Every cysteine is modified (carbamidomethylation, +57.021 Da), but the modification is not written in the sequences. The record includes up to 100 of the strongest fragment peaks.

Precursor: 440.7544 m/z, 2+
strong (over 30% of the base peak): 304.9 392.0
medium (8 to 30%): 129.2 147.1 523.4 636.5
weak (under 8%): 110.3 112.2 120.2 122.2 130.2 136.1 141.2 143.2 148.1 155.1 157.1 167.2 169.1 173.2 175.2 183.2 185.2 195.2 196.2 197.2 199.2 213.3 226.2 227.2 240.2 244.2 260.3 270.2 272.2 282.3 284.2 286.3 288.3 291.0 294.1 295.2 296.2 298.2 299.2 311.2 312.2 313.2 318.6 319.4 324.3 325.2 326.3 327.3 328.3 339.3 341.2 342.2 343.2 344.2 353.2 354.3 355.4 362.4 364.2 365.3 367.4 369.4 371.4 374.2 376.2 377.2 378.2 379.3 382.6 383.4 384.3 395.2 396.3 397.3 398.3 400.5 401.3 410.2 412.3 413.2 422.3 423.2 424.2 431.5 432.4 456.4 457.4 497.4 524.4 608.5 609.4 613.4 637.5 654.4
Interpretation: IILKAS(+79.97)R (prob. 55%); else RNAPTPPK (prob. 10%)
Assigned peaks for the first candidate: 175.2 -> y1 +R, 342.2 -> y2 +S(+79.97), 654.4 -> y5 +LKA, 157.1 -> y1-H2O, 244.2 -> y2-H3PO4, 395.2 -> y3-H2O, 523.4 -> y4-H2O, 636.5 -> y5-H2O, 608.5 -> b6-H3PO4, 304.9 -> b6-H3PO4 2+, 392.0 -> prec-H3PO4 2+, 609.4 -> b6-H3PO4 13C

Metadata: Source organism: Homo sapiens. Sample details: material: formalin-fixed paraffin-embedded brain tissue; clinical group: normal brain. Recorded on Orbitrap Fusion Lumos. Low-resolution MS/MS; allow 0.5 m/z on fragment masses.